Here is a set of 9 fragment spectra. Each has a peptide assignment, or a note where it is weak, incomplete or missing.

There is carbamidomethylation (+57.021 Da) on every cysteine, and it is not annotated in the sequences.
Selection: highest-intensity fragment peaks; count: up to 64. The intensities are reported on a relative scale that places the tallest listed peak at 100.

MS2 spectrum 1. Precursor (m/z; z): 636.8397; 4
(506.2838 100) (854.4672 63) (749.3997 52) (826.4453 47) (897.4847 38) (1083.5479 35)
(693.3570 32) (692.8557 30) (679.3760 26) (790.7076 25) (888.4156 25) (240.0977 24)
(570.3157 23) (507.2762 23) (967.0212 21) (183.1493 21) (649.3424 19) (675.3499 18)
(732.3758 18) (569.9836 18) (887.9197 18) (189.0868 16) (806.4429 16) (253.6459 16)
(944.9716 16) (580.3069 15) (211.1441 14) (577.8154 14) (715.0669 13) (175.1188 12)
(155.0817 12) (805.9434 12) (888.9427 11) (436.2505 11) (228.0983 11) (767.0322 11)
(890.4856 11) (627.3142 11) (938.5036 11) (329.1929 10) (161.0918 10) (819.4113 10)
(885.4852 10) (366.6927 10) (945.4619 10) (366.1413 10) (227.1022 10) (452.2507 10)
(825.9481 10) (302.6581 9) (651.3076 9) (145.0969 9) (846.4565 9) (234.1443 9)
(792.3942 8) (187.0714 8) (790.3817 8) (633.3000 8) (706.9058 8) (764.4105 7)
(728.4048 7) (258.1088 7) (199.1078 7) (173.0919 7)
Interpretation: SPGCPLGPAPLLSPRPSQPEPPHR
Match probability: 0.90
Other candidates: none found
Modified residues: only the fixed ones
Share of listed intensity explained: 41%
From protein: Vacuolar protein sorting-associated protein 37D (VPS37D, Q86XT2)
Residues: 228-251
Annotation: 175.1188 y1+ +R | 506.2838 y4+ +PPH | 253.6459 y4++ | 732.3758 y6+ +PE | 366.6927 y6++ | 649.3424 y11++ | 692.8557 y12++ +S | 749.3997 y13++ +L | 805.9434 y14++ +L | 854.4672 y15++ +P | 569.9836 y15+++ | 938.5036 y17++ +PA | 967.0212 y18++ +G | 715.0669 y20+++ +PL | 570.3157 y15+++ M+1 | 693.3570 y12++ M+1 | 806.4429 y14++ M+1

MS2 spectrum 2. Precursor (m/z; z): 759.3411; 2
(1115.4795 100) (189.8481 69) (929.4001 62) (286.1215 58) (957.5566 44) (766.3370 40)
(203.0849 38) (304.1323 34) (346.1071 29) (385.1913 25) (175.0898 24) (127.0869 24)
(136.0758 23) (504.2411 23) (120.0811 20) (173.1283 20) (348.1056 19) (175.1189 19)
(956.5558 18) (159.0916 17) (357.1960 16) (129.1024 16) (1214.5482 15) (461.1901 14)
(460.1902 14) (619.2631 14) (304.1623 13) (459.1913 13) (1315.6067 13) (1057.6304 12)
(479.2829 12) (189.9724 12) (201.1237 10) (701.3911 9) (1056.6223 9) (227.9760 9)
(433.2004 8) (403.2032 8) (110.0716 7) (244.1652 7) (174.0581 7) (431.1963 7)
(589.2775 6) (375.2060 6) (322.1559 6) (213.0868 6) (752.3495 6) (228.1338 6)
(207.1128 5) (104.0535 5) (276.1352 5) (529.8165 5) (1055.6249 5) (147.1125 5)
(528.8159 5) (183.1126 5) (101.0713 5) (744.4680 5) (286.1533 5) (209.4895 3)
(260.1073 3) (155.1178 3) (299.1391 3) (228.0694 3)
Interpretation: AMTVWYFDAEER
Match probability: 0.99
Other candidates: none found
Modified residues: none
Share of listed intensity explained: 59%
From protein: Prolyl hydroxylase EGLN3 (EGLN3, Q9H6Z9)
Residues: 207-218
Annotation: 175.1189 y1+ +R | 304.1623 y2+ +E | 433.2004 y3+ +E | 504.2411 y4+ +A | 619.2631 y5+ +D | 766.3370 y6+ +F | 929.4001 y7+ +Y | 1115.4795 y8+ +W | 1214.5482 y9+ +V | 1315.6067 y10+ +T | 203.0849 b2+ +AM | 304.1323 b3+ +T | 403.2032 b4+ +V | 589.2775 b5+ +W | 752.3495 b6+ +Y | 286.1533 y2-H2O+ | 286.1215 b3-H2O+ | 385.1913 b4-H2O+ | 175.0898 a2+ | 276.1352 a3+ | 375.2060 a4+ | 173.1283 int. TV-CO | 183.1126 int. TV-H2O | 201.1237 int. TV | 104.0535 immonium M | 120.0811 immonium F | 136.0758 immonium Y | 159.0916 immonium W

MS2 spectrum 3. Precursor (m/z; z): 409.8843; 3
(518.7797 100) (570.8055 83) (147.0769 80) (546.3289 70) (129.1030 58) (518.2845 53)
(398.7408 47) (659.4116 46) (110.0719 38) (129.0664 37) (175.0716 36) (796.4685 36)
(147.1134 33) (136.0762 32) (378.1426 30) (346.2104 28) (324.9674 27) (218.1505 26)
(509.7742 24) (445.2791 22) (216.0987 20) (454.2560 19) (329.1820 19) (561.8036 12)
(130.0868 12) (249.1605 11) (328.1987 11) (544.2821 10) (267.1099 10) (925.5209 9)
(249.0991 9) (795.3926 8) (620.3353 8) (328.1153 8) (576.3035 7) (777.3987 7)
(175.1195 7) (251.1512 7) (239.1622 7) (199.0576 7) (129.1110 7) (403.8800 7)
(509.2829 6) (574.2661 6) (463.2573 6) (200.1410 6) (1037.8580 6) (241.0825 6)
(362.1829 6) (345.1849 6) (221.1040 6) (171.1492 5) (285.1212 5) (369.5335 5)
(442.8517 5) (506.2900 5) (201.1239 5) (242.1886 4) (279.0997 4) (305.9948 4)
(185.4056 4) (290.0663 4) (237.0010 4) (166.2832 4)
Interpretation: SSQEHLTVQAK
Match probability: 0.99
Other candidates: none found
Modified residues: none
Share of listed intensity explained: 73%
From protein: Protein DBF4 homolog A (DBF4, Q9UBU7)
Residues: 538-548
Annotation: 147.1134 y1+ +K | 218.1505 y2+ +A | 346.2104 y3+ +Q | 445.2791 y4+ +V | 546.3289 y5+ +T | 659.4116 y6+ +L | 796.4685 y7+ +H | 398.7408 y7++ | 925.5209 y8+ +E | 463.2573 y8++ | 570.8055 y10++ +SQ | 175.0716 b2+ +SS | 285.1212 b5++ +QEH | 129.1030 y1-H2O+ | 130.0868 y1-NH3+ | 200.1410 y2-H2O+ | 201.1239 y2-NH3+ | 328.1987 y3-H2O+ | 329.1820 y3-NH3+ | 454.2560 y8-H2O++ | 518.2845 y9-H2O++ | 518.7797 y9-NH3++ | 561.8036 y10-H2O++ | 147.0769 a2+ | 403.8800 parent-H2O+++ | 216.0987 int. SQ | 249.0991 int. EH-H2O | 251.1512 int. HL | 267.1099 int. EH | 110.0719 immonium H

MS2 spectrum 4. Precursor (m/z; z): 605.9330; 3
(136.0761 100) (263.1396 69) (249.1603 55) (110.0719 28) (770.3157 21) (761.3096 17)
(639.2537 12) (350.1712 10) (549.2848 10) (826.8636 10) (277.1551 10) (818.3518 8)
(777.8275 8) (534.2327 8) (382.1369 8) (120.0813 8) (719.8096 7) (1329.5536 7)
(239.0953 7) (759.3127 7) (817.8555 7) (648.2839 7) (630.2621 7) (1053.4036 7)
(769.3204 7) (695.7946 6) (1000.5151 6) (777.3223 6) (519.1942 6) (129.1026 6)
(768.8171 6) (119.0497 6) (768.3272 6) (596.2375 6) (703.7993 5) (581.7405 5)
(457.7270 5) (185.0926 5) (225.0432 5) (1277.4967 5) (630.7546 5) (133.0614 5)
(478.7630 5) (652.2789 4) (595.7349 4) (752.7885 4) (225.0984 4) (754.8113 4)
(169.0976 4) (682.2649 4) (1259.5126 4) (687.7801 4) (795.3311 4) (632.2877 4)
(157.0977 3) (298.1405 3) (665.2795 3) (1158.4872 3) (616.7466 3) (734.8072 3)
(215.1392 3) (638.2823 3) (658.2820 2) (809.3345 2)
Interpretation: YLDEHHYENQHSPF
Match probability: 0.99
Other candidates: none found
Modified residues: none
Share of listed intensity explained: 70%
From protein: Protein transport protein Sec16B (SEC16B, Q96JE7)
Residues: 156-169
Annotation: 263.1396 y2+ +PF | 350.1712 y3+ +S | 1158.4872 y9+ | 648.2839 y10++ +H | 770.3157 y12++ +DE | 826.8636 y13++ +L | 277.1551 b2+ +YL | 658.2820 b5+ +DEH | 795.3311 b6+ +H | 1329.5536 b10+ | 665.2795 b10++ | 777.3223 b12++ +HS | 703.7993 y11-H2O++ | 761.3096 y12-H2O++ | 817.8555 y13-H2O++ | 818.3518 y13-NH3++ | 768.3272 b12-H2O++ | 768.8171 b12-NH3++ | 249.1603 a2+ | 157.0977 int. SP-CO | 185.0926 int. SP | 225.0984 int. HS | 382.1369 int. DEH | 519.1942 int. DEHH | 110.0719 immonium H | 120.0813 immonium F | 136.0761 immonium Y | 769.3204 b12-NH3++ M+1 | 777.8275 b12++ M+1

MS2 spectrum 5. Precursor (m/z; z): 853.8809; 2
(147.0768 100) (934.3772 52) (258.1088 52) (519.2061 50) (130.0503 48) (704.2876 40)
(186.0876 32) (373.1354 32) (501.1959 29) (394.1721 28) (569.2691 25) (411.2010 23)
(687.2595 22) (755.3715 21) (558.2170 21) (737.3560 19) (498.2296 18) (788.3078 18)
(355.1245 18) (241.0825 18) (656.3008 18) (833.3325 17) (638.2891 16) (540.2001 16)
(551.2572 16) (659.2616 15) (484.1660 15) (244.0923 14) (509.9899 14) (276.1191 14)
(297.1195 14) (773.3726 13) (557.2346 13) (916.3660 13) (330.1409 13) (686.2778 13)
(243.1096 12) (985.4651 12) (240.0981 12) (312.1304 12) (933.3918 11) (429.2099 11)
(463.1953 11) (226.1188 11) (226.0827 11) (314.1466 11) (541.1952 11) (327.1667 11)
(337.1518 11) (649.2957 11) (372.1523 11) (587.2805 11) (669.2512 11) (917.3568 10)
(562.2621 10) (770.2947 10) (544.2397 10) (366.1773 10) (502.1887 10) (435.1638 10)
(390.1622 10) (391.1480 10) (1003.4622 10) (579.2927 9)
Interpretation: GQGSVSASVTEGQQ[+0.9840]NEQ
Match probability: 0.75
Other candidates: GQGSVSASVTEGQQN[+0.9840]EQ [0.20]
The doubt is over which residue is modified.
From protein: Protein SEC13 homolog (SEC13, P55735)
Residues: 306-322
Annotation (best match): 147.0768 y1+ +Q | 276.1191 y2+ +E | 390.1622 y3+ +N | 519.2061 y4+ +Q[+0.9840] | 704.2876 y6+ +GQ | 833.3325 y7+ +E | 934.3772 y8+ +T | 186.0876 b2+ +GQ | 243.1096 b3+ +G | 330.1409 b4+ +S | 429.2099 b5+ +V | 587.2805 b7+ +SA | 773.3726 b9+ +SV | 1003.4622 b11+ +TE | 130.0503 y1-NH3+ | 258.1088 y2-H2O+ | 372.1523 y3-H2O+ | 373.1354 y3-NH3+ | 501.1959 y4-H2O+ | 686.2778 y6-H2O+ | 687.2595 y6-NH3+ | 916.3660 y8-H2O+ | 917.3568 y8-NH3+ | 226.0827 b3-NH3+ | 312.1304 b4-H2O+ | 411.2010 b5-H2O+ | 498.2296 b6-H2O+ | 569.2691 b7-H2O+ | 656.3008 b8-H2O+ | 755.3715 b9-H2O+ | 985.4651 b11-H2O+ | 244.0923 int. Q[+0.9840]N

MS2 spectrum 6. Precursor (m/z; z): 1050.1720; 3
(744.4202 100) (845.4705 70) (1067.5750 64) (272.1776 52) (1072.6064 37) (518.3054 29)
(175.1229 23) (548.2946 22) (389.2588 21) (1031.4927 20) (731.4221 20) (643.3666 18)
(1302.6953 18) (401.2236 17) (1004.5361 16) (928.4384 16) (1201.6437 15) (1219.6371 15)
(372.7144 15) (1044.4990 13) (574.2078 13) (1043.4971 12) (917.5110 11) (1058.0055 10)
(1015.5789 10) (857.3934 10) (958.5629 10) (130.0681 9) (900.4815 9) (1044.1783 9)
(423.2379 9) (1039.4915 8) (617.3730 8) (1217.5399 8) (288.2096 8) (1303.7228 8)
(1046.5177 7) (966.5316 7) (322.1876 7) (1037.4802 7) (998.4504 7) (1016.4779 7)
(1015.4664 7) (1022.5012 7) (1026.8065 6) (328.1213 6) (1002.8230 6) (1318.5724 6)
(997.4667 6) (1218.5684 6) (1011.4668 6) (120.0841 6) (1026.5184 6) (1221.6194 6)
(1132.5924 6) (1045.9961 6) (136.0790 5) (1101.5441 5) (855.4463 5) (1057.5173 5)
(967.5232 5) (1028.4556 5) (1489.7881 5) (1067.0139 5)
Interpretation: [+43.0058]-MHGVVFWKTGQGCEWTEGGITPVFEPR
Match probability: 0.60
Other candidates: none found
Annotation: 1201.6437 y11+ | 1011.4668 b8-NH3+ | 1044.1783 parent-H2O+++ | 1044.4990 parent-NH3+++

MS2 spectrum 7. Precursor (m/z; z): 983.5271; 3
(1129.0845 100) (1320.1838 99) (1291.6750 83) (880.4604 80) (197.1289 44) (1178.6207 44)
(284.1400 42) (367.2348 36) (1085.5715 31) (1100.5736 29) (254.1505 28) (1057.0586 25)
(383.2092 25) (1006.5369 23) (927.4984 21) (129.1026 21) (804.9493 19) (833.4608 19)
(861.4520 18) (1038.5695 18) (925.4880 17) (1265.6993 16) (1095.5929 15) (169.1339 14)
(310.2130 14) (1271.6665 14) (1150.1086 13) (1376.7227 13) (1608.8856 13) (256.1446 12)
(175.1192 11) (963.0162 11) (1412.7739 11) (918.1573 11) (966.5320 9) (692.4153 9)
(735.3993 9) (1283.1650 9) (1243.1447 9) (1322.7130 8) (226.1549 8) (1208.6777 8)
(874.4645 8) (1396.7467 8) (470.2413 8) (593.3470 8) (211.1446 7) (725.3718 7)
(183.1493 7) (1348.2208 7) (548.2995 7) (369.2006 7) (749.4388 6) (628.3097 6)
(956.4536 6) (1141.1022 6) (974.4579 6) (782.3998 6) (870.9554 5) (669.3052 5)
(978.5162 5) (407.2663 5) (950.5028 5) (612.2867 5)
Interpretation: VPIPWVSGTSASTPVFGGILSLIN[+0.9840]EHRI
Match probability: 0.90
Other candidates: none found
Modified residues: deamidation on N24
Share of listed intensity explained: 56%
From protein: Tripeptidyl-peptidase 1 (TPP1, O14773)
Residues: 466-493
Annotation: 782.3998 y6+ | 548.2995 y9++ +LSL | 1208.6777 y10+ +I | 1265.6993 y11+ +G | 1322.7130 y12+ +G | 735.3993 y13++ +F | 833.4608 y15++ +PV | 927.4984 y17++ +ST | 963.0162 y18++ +A | 1006.5369 y19++ +S | 1057.0586 y20++ +T | 1085.5715 y21++ +G | 1129.0845 y22++ +S | 1178.6207 y23++ +V | 1271.6665 y24++ +W | 1320.1838 y25++ +P | 880.4604 y25+++ | 1376.7227 y26++ +I | 918.1573 y26+++ | 950.5028 y27+++ +P | 197.1289 b2+ +VP | 310.2130 b3+ +I | 407.2663 b4+ +P | 593.3470 b5+ +W | 692.4153 b6+ +V | 1095.5929 b11+ | 169.1339 a2+ | 183.1493 int. PI-CO | 211.1446 int. PI

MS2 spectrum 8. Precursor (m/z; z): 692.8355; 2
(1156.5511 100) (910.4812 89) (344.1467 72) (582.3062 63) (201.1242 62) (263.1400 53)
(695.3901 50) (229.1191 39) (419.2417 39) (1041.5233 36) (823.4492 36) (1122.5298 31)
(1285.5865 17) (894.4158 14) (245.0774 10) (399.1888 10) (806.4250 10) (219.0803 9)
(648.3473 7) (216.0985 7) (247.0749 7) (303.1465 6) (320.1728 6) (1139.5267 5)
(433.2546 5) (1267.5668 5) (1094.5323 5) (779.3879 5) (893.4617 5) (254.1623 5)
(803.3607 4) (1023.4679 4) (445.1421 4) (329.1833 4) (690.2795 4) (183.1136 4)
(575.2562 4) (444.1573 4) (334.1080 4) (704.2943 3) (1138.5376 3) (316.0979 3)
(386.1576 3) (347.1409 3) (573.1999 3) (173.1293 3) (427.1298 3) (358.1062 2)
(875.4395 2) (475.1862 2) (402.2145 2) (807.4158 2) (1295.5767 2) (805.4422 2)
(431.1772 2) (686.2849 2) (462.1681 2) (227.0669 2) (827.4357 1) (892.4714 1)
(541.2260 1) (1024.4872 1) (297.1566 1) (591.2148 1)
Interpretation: VEDMSQLYRPF
Match probability: 0.99
Other candidates: none found
Modified residues: none
Share of listed intensity explained: 89%
From protein: Protein DBF4 homolog A (DBF4, Q9UBU7)
Residues: 222-232
Annotation: 263.1400 y2+ +PF | 419.2417 y3+ +R | 582.3062 y4+ +Y | 695.3901 y5+ +L | 823.4492 y6+ +Q | 910.4812 y7+ +S | 1041.5233 y8+ +M | 1156.5511 y9+ +D | 1285.5865 y10+ +E | 229.1191 b2+ +VE | 344.1467 b3+ +D | 475.1862 b4+ +M | 690.2795 b6+ +SQ | 803.3607 b7+ +L | 1122.5298 b9+ +YR | 402.2145 y3-NH3+ | 806.4250 y6-NH3+ | 892.4714 y7-H2O+ | 893.4617 y7-NH3+ | 1024.4872 y8-NH3+ | 1138.5376 y9-H2O+ | 1139.5267 y9-NH3+ | 201.1242 a2+ | 1094.5323 a9+ | 216.0985 int. SQ | 219.0803 int. MS | 227.0669 int. ED-H2O | 245.0774 int. ED | 247.0749 int. DM | 254.1623 int. RP | 316.0979 int. DMS-H2O | 320.1728 int. YR | 329.1833 int. SQL | 334.1080 int. DMS | 347.1409 int. MSQ | 433.2546 int. LYR | 462.1681 int. DMSQ

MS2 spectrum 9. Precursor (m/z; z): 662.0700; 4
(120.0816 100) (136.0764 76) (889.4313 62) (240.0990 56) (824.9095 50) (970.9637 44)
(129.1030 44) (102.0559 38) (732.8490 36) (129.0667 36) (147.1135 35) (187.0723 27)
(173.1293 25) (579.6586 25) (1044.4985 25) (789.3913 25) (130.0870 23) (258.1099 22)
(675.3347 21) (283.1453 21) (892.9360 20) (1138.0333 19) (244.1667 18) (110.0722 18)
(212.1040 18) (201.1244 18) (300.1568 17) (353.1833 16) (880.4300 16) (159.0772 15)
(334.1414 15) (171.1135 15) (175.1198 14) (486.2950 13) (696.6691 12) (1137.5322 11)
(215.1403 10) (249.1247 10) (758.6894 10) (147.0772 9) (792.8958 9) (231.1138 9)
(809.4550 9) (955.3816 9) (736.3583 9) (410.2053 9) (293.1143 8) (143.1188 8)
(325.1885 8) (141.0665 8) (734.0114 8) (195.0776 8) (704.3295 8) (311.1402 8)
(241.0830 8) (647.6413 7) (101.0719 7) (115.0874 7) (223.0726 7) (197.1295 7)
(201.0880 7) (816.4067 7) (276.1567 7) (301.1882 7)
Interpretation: EQLGEFYEALDCLRIPKSDVVY with an M+1 precursor
Match probability: 0.60
Other candidates: none found
Annotation: 258.1099 b2+ +EQ | 704.3295 b6+ | 240.0990 b2-H2O+ | 241.0830 b2-NH3+ | 353.1833 b3-H2O+ | 410.2053 b4-H2O+ | 102.0559 a1+ | 300.1568 int. LGE | 334.1414 int. GEF | 101.0719 immonium Q | 120.0816 immonium F | 136.0764 immonium Y

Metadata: In terms of species, the sample is from Homo sapiens. Fragmentation was carried out by HCD.